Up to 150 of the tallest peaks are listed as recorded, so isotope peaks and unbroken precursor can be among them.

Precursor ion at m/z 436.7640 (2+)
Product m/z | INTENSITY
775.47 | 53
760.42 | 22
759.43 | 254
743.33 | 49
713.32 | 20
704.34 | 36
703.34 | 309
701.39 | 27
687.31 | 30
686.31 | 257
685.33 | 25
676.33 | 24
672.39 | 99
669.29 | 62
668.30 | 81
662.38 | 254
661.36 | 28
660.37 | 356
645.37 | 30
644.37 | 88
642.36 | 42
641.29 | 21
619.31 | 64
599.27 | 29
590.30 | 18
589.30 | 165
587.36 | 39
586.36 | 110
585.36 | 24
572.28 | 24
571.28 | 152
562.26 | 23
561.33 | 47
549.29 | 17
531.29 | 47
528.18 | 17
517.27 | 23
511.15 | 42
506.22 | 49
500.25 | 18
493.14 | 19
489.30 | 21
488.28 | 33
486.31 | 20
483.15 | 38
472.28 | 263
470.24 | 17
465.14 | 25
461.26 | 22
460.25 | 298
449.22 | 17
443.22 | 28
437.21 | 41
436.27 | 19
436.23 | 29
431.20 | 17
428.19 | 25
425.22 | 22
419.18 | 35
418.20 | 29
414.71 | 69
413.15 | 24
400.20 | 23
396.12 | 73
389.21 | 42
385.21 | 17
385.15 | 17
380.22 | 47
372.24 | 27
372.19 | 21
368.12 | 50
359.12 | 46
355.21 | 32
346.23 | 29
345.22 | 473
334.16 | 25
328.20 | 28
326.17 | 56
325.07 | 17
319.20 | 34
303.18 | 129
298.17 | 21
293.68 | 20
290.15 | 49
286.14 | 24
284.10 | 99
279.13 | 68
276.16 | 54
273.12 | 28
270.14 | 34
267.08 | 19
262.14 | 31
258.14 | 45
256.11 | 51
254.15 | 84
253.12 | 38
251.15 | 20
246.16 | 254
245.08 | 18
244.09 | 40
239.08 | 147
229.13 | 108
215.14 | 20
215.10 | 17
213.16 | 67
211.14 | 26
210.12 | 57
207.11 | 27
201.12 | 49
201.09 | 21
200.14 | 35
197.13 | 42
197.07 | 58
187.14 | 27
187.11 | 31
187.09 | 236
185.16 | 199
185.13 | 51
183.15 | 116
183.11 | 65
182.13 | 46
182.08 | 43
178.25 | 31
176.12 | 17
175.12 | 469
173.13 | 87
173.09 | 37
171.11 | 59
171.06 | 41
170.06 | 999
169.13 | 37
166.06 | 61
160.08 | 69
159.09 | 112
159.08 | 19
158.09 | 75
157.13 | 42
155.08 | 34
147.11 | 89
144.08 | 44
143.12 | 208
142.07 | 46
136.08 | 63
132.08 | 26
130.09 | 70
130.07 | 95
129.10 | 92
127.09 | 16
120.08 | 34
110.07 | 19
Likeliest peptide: LVATVVDR (very strong, 99%)
Modified residues: none
Error: +0.8 ppm
Backbone bonds with an ion: 6 of 7
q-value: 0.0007
Order not fixed by the main ion series: A3-T4
Peak labels: y1-NH3+ 158.09; y1+ 175.12; y1+ M+1 176.12; a2+ 185.16; b2+ 213.16; y2-NH3+ 273.12; y2+ 290.15; y3-NH3+ 372.19; y7++ 380.22; y3+ 389.21; y4+ 488.28; y6-H2O+ 642.36; y6+ 660.37; y7+ 759.43; y7+ M+1 760.42

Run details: In terms of species, the sample is from Moorella thermoacetica ATCC 39073. Peptides were generated by digestion with trypsin. Tandem mass spectra were obtained on Orbitrap Fusion Lumos by means of HCD fragmentation.